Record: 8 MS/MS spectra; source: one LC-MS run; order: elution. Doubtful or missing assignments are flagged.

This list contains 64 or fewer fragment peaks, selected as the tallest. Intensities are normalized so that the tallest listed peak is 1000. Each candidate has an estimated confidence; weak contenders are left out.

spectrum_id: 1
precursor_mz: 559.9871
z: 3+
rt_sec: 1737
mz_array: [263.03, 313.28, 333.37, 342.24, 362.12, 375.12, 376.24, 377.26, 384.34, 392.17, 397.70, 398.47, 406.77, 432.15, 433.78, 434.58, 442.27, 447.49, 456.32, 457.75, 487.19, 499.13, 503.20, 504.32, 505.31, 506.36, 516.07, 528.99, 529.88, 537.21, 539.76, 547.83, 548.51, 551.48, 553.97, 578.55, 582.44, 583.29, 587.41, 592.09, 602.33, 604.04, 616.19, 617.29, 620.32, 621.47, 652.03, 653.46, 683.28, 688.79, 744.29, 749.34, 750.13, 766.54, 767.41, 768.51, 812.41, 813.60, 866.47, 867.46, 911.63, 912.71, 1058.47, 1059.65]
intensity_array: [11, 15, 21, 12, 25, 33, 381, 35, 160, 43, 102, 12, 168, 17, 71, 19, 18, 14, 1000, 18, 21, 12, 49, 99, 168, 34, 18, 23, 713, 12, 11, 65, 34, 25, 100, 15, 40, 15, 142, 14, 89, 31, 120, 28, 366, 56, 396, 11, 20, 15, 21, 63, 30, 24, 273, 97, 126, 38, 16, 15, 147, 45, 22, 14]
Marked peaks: b5-18(2+) (333.37), y1 (376.24), y1+i (377.26), y4(2+) (384.34), b6-18(2+) (397.70), b6(2+) (406.77), y5(2+) (433.78), b7(2+) (456.32), y2 (505.31), y2+i (506.36), b8(2+) (529.88), p-18(3+) (553.97), b4 (582.44), b4+i (583.29), b9(2+) (587.41), y3-18 (602.33), y3 (620.32), y3+i (621.47), b10(2+) (652.03), y4-18 (749.34), y4 (767.41), y4+i (768.51), b6 (812.41), b6+i (813.60), y5 (866.47), b7 (911.63), b7+i (912.71), b8 (1058.47), b8+i (1059.65)
Proposed sequence: (tmt)-APLATEVFDEK(tmt) - 99%
Monoisotopic mass: 1676.9391 Da
Taxon: Homo sapiens
Specificity: one end was not made by the enzyme

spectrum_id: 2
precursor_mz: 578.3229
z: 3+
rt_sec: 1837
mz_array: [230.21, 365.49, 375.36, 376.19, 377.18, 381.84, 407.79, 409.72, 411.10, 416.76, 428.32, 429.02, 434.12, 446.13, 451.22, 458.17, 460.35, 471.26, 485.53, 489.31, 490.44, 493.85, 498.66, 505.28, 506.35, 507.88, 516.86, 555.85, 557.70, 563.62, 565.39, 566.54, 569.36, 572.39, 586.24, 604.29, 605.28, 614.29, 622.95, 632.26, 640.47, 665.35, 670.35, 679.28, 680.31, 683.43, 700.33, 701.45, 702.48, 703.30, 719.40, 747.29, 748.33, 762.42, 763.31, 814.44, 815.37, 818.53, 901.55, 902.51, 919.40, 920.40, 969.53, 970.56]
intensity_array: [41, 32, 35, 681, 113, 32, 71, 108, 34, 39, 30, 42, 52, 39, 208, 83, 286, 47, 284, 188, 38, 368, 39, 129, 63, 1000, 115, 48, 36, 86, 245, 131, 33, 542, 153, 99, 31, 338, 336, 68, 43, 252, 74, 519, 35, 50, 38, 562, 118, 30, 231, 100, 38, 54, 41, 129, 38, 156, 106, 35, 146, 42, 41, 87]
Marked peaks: -
Proposed sequence: not identified

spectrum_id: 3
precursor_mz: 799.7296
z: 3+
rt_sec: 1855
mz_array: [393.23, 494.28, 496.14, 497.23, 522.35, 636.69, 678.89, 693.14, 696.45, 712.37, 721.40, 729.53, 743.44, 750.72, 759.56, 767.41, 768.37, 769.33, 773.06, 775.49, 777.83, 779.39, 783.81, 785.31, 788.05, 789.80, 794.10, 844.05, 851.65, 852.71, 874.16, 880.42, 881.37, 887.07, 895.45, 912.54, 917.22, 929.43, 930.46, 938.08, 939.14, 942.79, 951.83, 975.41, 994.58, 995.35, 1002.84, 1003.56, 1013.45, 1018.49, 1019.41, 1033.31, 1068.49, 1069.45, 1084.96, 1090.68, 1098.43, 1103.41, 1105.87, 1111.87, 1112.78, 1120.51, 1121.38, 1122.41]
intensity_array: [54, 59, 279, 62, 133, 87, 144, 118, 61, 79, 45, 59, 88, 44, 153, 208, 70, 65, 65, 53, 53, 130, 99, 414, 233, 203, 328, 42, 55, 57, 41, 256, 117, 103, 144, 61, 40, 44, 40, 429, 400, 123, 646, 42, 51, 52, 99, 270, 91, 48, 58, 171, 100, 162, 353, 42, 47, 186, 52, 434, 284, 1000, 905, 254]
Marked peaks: -
Proposed sequence: none found

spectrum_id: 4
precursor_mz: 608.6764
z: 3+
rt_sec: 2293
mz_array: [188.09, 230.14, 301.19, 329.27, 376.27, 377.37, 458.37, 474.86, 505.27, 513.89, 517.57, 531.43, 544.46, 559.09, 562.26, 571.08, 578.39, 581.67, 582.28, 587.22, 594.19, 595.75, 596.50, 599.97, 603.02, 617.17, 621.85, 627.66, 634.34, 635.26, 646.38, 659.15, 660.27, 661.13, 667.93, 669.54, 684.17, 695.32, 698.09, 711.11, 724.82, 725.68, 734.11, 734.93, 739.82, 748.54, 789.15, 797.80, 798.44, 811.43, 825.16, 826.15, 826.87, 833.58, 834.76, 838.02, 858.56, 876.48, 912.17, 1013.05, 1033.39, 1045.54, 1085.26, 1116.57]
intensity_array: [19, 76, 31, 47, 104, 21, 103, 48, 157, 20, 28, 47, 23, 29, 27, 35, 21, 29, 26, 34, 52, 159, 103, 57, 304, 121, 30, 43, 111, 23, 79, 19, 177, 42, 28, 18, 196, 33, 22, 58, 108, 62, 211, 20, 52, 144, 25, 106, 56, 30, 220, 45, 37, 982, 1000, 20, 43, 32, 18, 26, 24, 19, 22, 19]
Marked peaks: a1 (301.19), b1 (329.27), y1 (376.27), y1+i (377.37), b2 (458.37), y2 (505.27), y6(2+) (513.89), b8(2+) (595.75), p-18(3+) (603.02), y3 (634.34), y3+i (635.26), b9(2+) (660.27), y9(2+) (684.17), b10(2+) (724.82), y10(2+) (748.54), b5 (798.44)
Proposed sequence: (tmt)-VELLNQLEEEK(tmt) with a sodium ion in place of a proton (+21.982 Da); the site is not settled - 90%
Taxon: Homo sapiens

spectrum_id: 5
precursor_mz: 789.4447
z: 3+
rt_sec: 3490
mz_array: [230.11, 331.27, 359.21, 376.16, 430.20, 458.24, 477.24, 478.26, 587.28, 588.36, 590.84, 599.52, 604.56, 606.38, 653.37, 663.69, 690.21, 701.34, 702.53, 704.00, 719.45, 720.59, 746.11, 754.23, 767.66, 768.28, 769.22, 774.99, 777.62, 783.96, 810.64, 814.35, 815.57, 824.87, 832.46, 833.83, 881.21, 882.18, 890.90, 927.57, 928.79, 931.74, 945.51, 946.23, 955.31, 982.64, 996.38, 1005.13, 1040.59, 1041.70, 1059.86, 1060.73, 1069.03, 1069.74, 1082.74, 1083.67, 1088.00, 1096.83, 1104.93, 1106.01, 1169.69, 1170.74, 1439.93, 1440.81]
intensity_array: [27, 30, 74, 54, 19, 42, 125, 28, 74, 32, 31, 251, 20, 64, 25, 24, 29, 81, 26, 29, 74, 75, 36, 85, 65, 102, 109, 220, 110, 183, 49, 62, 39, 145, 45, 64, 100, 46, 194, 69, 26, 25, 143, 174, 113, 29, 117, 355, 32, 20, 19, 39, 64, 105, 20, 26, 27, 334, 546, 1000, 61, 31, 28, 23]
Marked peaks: -
Proposed sequence: unidentified

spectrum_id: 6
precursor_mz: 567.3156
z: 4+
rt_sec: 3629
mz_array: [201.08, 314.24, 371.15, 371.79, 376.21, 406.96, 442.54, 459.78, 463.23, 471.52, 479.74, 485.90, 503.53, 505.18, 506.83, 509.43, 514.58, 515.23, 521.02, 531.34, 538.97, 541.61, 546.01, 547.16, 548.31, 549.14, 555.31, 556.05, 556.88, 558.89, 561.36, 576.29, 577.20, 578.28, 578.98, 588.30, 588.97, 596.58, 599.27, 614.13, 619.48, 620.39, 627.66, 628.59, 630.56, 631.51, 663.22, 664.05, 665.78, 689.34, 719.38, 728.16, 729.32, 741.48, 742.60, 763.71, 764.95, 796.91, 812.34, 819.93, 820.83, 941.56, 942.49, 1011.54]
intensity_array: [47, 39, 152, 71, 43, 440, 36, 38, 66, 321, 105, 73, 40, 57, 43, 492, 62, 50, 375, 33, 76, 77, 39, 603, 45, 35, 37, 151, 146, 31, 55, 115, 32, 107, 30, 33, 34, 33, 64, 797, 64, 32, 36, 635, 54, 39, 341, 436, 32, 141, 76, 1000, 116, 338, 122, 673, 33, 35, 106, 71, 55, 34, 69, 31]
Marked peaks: b5(2+) (371.15), b6(2+) (406.96), b7(2+) (471.52), y12-18(3+) (479.74), y13(3+) (509.43), b8(2+) (521.02), y14(3+) (547.16), b9(2+) (556.05), y9(2+) (578.28), y10(2+) (614.13), b4 (628.59), y11(2+) (663.22), b11(2+) (689.34), y12(2+) (728.16), b5 (741.48), b5+i (742.60), y13(2+) (763.71), b6 (812.34), y14(2+) (819.93), b7 (941.56)
Proposed sequence: (tmt)-LEGVLAEVAQHYQDT(-h2o)LIR - 50%; alternatively (tmt)-LEGVLAEVAQHYQD(-h2o)TLIR - 30%; alternatively another sequence or form - 20%
The fragments leave the site open.
Taxon: Homo sapiens

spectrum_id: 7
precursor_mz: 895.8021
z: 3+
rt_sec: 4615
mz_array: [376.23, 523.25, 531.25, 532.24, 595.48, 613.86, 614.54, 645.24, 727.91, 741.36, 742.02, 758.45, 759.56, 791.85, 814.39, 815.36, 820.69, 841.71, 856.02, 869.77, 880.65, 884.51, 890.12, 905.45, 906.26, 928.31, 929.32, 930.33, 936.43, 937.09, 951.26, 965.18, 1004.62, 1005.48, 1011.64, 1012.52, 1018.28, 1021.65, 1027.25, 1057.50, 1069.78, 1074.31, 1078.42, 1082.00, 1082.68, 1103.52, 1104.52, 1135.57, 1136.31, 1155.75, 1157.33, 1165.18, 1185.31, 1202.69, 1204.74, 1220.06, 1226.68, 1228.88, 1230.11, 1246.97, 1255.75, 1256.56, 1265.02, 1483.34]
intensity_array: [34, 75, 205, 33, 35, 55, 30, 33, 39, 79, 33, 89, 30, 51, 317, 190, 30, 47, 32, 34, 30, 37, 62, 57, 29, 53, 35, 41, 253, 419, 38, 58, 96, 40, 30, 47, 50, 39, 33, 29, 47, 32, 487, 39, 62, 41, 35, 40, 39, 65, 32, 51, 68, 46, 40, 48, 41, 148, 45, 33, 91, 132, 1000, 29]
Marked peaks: y1 (376.23), y2 (523.25), b3 (531.25), b3+i (532.24), b4 (645.24), b5 (758.45), b5+i (759.56), y10(2+) (791.85), y4 (814.39), y4+i (815.36), b6 (905.45), b6+i (906.26), b14(2+) (936.43), b7 (1004.62), b7+i (1005.48), y6 (1057.50), y15(2+) (1078.42), b16(2+) (1082.00), b8 (1103.52), b8+i (1104.52), y16(2+) (1135.57), y17(2+) (1185.31), b9 (1202.69)
Proposed sequence: (tmt)-SVDNLFVVVQEFQDYQFK(tmt) with a sodium ion in place of a proton (+21.982 Da); the site is not settled - 90%
Taxon: Homo sapiens

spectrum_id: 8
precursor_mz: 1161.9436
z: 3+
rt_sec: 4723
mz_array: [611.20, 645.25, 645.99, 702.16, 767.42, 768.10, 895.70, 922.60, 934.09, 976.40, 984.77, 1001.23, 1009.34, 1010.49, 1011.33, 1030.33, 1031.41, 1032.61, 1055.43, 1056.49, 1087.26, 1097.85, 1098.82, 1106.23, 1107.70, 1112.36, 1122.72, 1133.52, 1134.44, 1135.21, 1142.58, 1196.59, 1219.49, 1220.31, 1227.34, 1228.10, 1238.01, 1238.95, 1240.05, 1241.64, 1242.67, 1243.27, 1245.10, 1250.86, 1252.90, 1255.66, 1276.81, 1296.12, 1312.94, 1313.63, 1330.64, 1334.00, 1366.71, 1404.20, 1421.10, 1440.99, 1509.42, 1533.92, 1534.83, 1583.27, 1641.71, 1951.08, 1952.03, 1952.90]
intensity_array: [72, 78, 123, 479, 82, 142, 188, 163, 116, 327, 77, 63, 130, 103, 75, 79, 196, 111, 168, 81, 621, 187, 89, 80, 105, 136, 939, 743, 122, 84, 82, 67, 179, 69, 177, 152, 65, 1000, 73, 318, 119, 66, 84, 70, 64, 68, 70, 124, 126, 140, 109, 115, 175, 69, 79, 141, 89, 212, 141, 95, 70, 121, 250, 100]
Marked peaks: b9(2+) (611.20), b12(2+) (767.42), b6 (895.70), b15(2+) (922.60), b18(2+) (1030.33), y10 (1031.41), b8 (1107.70), b22(2+) (1227.34), y12 (1241.64), y12+i (1242.67), b11 (1421.10), b27(2+) (1440.99), b12 (1533.92), b12+i (1534.83), y20 (1951.08)
Proposed sequence: (tmt)-SHIQSLPDLSLLPNVTGGLAPLPSAGDLFSTD plus a sodium ion in place of a proton (+21.982 Da), site not determined - 40%; alternatively another sequence or form - 60%

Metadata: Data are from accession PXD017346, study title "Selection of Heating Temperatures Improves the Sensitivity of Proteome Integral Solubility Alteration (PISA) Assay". The analysed material came from Homo sapiens. The study evaluates how the choice of heating temperatures affects the sensitivity of the proteome integral solubility alteration (PISA) thermal shift assay. Human cell line lysate was treated with a ligand (here 10 mM NAD) or control, heated at selected temperatures (52 and 54 °C), and the soluble fractions were compared by TMT-based quantitative proteomics. The sample: material: cell line lysate. Enzymatic digestion was performed using trypsin. For these measurements the instrument was Orbitrap Fusion and fragmentation was done by CID. Expect fragment mass errors of up to 0.5 m/z.